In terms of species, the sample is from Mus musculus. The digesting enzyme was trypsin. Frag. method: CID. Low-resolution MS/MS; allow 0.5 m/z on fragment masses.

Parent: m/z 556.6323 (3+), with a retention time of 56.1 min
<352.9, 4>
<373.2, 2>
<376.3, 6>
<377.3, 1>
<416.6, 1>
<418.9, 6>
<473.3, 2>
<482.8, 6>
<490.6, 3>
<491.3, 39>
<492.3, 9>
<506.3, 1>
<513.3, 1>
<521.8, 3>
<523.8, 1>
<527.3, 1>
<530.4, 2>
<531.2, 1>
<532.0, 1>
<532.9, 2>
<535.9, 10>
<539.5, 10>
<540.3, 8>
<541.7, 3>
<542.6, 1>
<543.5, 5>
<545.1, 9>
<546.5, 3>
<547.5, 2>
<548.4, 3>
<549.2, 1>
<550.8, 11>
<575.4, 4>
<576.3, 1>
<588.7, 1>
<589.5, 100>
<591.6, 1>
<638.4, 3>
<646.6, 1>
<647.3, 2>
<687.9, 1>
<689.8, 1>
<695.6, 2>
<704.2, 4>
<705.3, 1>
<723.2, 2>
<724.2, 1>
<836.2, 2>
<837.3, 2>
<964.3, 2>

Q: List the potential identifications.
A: {"[TMT6plex]-EGFC[Carbamidomethyl]LQNVDK[TMT6plex]": "99%"}

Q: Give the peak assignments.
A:
589.5: b8^2
491.3: y2
550.8: precursor-H2O^3
539.5: b7^2
545.1: b3-H2O or y7-NH3^2
492.3: y2 isotope
376.3: y1
418.9: b5^2
482.8: b6^2
704.2: y4
352.9: y4^2
723.2: b4
964.3: b6
705.3: y4 isotope
377.3: y1 isotope
724.2: b4 isotope

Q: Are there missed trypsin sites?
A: None present.

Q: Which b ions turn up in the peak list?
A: b4, b5, b6, b7 and b8.